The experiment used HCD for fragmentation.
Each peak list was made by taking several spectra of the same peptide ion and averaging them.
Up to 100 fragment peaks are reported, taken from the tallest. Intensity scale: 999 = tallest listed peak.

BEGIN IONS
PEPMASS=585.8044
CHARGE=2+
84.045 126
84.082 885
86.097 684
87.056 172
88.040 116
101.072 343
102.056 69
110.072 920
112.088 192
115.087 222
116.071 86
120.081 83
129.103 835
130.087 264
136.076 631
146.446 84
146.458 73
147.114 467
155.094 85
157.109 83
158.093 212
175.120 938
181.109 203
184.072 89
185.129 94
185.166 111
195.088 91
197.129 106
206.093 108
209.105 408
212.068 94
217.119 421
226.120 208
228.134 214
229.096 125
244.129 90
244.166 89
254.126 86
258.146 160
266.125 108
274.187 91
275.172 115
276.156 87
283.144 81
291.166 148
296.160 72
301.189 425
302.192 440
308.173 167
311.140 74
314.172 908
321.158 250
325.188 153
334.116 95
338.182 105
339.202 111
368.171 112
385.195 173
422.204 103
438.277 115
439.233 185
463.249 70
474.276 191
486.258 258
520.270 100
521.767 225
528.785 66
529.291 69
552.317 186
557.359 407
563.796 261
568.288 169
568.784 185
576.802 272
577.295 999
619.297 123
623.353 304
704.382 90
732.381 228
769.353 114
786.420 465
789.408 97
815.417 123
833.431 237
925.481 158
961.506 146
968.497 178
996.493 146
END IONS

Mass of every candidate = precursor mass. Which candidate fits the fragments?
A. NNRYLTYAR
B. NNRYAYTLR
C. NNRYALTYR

Answer: C

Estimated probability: 0.99
Fragment assignments:
* 86.097 = immonium L/I
* 87.056 = a1
* 112.088 = immonium R-NH3
* 136.076 = immonium Y
* 157.109 = y1-H2O
* 158.093 = y1-NH3
* 175.120 = y1
* 212.068 = b2-NH3
* 229.096 = b2
* 321.158 = y2-NH3
* 338.182 = y2
* 368.171 = b3-NH3
* 385.195 = b3
* 422.204 = y3-NH3
* 439.233 = y3
* 463.249 = y7-NH3++
* 520.270 = y8-NH3++
* 528.785 = y8++
* 529.291 = y8++ 13C
* 552.317 = y4
* 576.802 = precursor-H2O++
* 577.295 = precursor-NH3++
* 619.297 = b5
* 623.353 = y5
* 704.382 = a6
* 732.381 = b6
* 786.420 = y6
* 815.417 = b7-H2O
* 833.431 = b7
* 968.497 = a8
* 996.493 = b8